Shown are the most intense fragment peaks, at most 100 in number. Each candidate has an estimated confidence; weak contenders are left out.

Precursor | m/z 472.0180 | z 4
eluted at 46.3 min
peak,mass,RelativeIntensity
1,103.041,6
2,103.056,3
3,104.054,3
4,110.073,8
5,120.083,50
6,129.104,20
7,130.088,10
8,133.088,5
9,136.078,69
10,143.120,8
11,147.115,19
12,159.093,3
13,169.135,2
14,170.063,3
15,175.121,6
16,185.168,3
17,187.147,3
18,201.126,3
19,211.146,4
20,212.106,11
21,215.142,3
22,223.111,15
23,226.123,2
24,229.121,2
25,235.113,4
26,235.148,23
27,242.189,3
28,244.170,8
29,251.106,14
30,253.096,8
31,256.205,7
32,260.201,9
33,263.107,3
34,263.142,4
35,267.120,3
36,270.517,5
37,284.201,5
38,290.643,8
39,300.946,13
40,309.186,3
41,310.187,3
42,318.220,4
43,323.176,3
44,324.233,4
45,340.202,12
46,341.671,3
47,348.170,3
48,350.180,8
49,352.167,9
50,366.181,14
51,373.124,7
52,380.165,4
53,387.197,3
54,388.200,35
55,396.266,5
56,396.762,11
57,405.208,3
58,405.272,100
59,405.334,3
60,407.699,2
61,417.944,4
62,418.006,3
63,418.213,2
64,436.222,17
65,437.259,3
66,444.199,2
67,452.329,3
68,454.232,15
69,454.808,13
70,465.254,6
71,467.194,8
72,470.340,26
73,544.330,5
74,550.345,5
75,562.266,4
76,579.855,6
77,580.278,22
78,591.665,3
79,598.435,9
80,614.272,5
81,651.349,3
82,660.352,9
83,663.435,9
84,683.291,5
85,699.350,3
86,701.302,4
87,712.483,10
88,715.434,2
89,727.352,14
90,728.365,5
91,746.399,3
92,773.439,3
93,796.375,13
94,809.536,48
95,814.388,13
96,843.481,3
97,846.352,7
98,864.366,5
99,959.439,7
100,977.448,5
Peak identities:
ion	m/z
y_1 +K	147.115
y_2 +L	260.201
y_3²⁺ +I	187.147
y_4 +P	470.340
y_5 +K	598.435
y_6 +N	712.483
y_7 +P	809.536
y_7²⁺	405.272
y_7³⁺	270.517
y_8²⁺ +V	454.808
y_10²⁺ +SY	579.855
b_2 +LD	229.121
b_3 +H	366.181
b_4 +V	465.254
b_5 +D	580.278
b_5²⁺	290.643
b_6 +F	727.352
b_7 +S	814.388
b_7²⁺	407.699
b_8 +Y	977.448
y_1-H2O	129.104
y_1-NH3	130.088
y_2-H2O	242.189
y_4-H2O	452.329
y_7-NH3²⁺	396.762
b_3-H2O	348.170
b_5-H2O	562.266
b_7-H2O	796.375
b_8-H2O	959.439
b_12-H2O²⁺	699.350
a_2	201.126
a_4	437.259
int(PI)	211.146
int(PN)	212.106
int(SY-CO)	223.111
int(FS)	235.113
int(YV-CO)	235.148
int(SY)	251.106
int(DH)	253.096
int(DF)	263.107
int(YV)	263.142
int(PIL)	324.233
int(PNK)	340.202
int(DHV)	352.167
int(DHVD)	467.194
int(PNKPI)	550.345
immonium H	110.073
immonium F	120.083
immonium Y	136.078
Peptide candidates: {"LDHVDFSYVPNKPILK": 0.99}
Modifications: none; Theoretical neutral mass: 1884.0145 Da; Share of listed intensity explained: 71%; Bond coverage: 14 of 15; Measured neutral mass: 1884.043 Da; Residues the ladder does not order: L1-D2

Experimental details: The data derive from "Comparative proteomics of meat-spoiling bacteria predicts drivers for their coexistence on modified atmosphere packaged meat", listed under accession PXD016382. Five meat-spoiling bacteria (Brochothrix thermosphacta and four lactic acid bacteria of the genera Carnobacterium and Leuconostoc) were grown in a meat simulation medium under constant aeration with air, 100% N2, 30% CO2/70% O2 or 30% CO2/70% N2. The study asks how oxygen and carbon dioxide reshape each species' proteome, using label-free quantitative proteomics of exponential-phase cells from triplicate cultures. Recorded for this sample: material: bacterial cells; medium: meat simulation medium; time: exponential growth phase. The proteins had been digested by trypsin. MS/MS on Q Exactive HF-X, fragmentation by HCD.